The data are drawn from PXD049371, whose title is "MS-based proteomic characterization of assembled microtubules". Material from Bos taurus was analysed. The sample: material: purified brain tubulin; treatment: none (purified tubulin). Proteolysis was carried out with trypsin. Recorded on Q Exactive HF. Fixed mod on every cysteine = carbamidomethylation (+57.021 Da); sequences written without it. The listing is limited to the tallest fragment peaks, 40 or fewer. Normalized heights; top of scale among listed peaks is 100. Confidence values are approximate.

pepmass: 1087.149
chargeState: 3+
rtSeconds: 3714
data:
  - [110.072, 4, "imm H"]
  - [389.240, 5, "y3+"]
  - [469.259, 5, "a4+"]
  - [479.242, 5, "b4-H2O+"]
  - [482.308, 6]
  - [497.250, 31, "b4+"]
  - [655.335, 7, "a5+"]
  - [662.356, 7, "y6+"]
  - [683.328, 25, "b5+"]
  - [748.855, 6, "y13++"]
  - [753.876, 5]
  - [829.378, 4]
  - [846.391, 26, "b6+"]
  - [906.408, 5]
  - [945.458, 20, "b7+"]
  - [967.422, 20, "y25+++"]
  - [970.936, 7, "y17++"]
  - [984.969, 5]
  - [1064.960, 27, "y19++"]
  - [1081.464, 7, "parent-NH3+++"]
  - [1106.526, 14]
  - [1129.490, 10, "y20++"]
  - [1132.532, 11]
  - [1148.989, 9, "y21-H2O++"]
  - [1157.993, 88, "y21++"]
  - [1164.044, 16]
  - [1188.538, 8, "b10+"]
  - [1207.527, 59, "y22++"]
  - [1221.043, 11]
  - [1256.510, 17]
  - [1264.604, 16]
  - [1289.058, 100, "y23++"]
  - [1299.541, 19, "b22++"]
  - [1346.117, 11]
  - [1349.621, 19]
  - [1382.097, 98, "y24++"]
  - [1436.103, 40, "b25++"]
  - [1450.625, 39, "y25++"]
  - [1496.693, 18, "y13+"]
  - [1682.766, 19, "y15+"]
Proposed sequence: (ac)-AFVHWYVGEGMEEGEFSEAREDMAALEK (75%); alternatively other (25%)
Observed mass: 3258.425 Da